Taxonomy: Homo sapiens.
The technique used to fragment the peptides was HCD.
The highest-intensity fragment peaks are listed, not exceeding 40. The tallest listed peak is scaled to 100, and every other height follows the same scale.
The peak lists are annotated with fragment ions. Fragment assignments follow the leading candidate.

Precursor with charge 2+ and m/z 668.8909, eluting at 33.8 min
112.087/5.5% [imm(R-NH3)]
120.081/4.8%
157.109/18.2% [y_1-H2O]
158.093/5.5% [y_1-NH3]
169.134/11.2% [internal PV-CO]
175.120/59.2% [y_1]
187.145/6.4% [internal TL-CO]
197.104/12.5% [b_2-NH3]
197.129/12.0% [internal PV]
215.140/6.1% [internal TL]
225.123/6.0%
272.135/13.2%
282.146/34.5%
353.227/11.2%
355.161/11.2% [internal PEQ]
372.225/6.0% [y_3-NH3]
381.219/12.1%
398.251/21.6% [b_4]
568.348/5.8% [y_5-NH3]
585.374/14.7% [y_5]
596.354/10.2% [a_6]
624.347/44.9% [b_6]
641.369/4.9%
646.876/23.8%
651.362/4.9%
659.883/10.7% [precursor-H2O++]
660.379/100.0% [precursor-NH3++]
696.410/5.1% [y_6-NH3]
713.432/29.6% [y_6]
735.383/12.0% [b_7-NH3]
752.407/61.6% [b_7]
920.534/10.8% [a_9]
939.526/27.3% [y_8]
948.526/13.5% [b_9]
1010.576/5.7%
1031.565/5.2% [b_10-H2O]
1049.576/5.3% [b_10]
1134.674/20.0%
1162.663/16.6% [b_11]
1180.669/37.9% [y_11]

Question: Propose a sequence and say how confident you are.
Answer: RGLAPEQPVTLR, high

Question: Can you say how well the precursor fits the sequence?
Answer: theoretical_mz=668.8884; error=+3.7 ppm.